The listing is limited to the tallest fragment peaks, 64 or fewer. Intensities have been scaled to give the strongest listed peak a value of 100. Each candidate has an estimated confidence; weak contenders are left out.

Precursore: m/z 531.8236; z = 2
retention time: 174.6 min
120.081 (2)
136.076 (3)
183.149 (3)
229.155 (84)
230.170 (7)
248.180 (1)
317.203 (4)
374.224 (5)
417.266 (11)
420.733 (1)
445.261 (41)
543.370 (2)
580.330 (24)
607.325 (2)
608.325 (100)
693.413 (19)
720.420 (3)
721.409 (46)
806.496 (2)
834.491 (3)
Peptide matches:
#1 (tmt)-SGAYLIPL [secure]
PTMs: a TMT 6/10/11-plex tag on the N-terminus
Formula: C48[13C]4H84N9[15N]O13
Calculated monoisotopic mass: 1061.6324 Da
Precursor error: +0.2 ppm
Share of listed intensity explained: 96%
Bonds covered: 6 of 7
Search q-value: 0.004
Organism: Homo sapiens
Neutral mass: 1061.633 Da
Peaks accounted for: {"136.076": "immonium Y", "229.155": "y2", "230.170": "cleaved tag", "317.203": "b1", "374.224": "b2", "417.266": "a3", "445.261": "b3", "580.330": "a4", "608.325": "b4", "693.413": "a5", "721.409": "b5", "806.496": "a6", "834.491": "b6"}

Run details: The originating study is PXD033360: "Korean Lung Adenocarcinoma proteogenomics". Species of origin: Homo sapiens. Experimental condition: material: lung tissue; clinical group: never-smoker lung adenocarcinoma without EGFR or ALK alteration; extract: tryptic peptides, high-pH reversed-phase fraction, global proteome; fraction: 10. Protein digestion was performed with trypsin. Peptides were fragmented with HCD and the spectra were recorded on Q Exactive.